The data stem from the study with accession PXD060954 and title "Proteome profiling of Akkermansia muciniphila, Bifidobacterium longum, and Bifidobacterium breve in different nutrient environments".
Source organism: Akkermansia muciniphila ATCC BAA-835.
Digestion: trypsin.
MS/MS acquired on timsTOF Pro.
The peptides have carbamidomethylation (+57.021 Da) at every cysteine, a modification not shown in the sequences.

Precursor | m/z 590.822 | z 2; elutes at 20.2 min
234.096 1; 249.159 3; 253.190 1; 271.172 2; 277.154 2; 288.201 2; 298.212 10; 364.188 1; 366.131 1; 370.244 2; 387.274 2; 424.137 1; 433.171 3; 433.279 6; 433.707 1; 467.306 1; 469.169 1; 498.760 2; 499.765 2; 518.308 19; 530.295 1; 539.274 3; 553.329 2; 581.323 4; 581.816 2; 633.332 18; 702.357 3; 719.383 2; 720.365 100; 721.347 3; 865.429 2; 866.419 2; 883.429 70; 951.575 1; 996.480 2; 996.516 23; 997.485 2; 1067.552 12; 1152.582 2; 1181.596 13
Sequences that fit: {"LALYSDMVLR": "99%"}
Modified residues: none; Chemical formula: C53H89N13O15S; Calculated monoisotopic mass: 1179.6322 Da; Bonds covered: 8 of 9; Protein match: Tubulin/FtsZ GTPase (Amuc_0152, B2ULV2); Protein positions: 156-165; Observed mass: 1179.629 Da
Labelled peaks:
234.096 1 (unknown); 249.159 3 (int(LY-28)); 253.190 1 (unknown); 271.172 2 (y2-17); 277.154 2 (int(LY)); 288.201 2 (y2); 298.212 10 (b3); 364.188 1 (int(LYS)); 366.131 1 (unknown); 370.244 2 (y3-17); 387.274 2 (y3); 424.137 1 (unknown); 433.171 3 (int(SDMV)); 433.279 6 (unknown); 433.707 1 (y7-17(2+)); 467.306 1 (unknown); 469.169 1 (unknown); 498.760 2 (y8(2+)); 499.765 2 (unknown); 518.308 19 (y4); 530.295 1 (b5-18); 539.274 3 (unknown); 553.329 2 (unknown); 581.323 4 (unknown); 581.816 2 (parent-18(2+)); 633.332 18 (y5); 702.357 3 (y6-18); 719.383 2 (unknown); 720.365 100 (y6); 721.347 3 (unknown); 865.429 2 (y7-18); 866.419 2 (unknown); 883.429 70 (y7); 951.575 1 (unknown); 996.480 2 (unknown); 996.516 23 (y8); 997.485 2 (unknown); 1067.552 12 (y9); 1152.582 2 (unknown); 1181.596 13 (unknown)